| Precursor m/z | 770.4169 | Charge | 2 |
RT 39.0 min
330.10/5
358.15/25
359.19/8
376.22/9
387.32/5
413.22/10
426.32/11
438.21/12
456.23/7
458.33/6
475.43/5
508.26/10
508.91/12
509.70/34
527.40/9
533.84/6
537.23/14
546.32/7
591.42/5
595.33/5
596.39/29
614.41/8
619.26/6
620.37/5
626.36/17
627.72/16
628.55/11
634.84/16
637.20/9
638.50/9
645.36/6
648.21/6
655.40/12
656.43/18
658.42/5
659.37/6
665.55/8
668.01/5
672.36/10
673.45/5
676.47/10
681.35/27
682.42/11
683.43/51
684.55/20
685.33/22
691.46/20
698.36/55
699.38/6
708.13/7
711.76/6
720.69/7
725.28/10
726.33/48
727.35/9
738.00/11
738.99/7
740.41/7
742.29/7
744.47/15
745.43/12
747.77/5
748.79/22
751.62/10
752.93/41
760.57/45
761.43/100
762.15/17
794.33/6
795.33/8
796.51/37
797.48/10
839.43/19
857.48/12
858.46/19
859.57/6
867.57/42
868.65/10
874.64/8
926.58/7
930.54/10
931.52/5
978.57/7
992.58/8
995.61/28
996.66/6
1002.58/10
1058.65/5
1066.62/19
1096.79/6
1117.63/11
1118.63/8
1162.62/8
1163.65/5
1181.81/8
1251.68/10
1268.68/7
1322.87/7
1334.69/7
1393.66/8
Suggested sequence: GTLSDAQAISGLHAAK
Reliability: secure, 99%
Modified residues: none
Precursor error: +9.1 ppm
Intensity explained: 42%
Bond coverage: 12 of 15
Organism: Acidithiobacillus caldus
Measured neutral mass: 1538.819 Da
Termini: one end was not made by the enzyme
Order not shown by the fragments: G1-T2, G11-L12
Ion assignments:
426.32	y4
596.39	y6
683.43	y7
796.51	y8
867.57	y9
995.61	y10
1066.62	y11
533.84	y11^2
1181.81	y12
591.42	y12^2
1268.68	y13
634.84	y13^2
691.46	y14^2
359.19	b4
744.47	b8
857.48	b9
1251.68	b13
1393.66	b15
978.57	y10-NH3
456.23	b5-H2O
655.40	b7-H2O
726.33	b8-H2O
839.43	b9-H2O
926.58	b10-H2O
645.36	a7
761.43	precursor-H2O^2
684.55	y7+i
797.48	y8+i
868.65	y9+i
996.66	y10+i

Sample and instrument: Biological source: Acidithiobacillus caldus. Conditions of this sample: strain: DSM 8584; genome: GCF_000175575.2; setting: axenic continuous culture, 38 °C; medium: Mackintosh basal salt medium with 5 mM potassium tetrathionate, pH 2.0. Digestion protease: trypsin. Peptides were fragmented with CID and the spectra were recorded on LTQ Orbitrap Elite. Fragment m/z values are accurate only to about 0.5.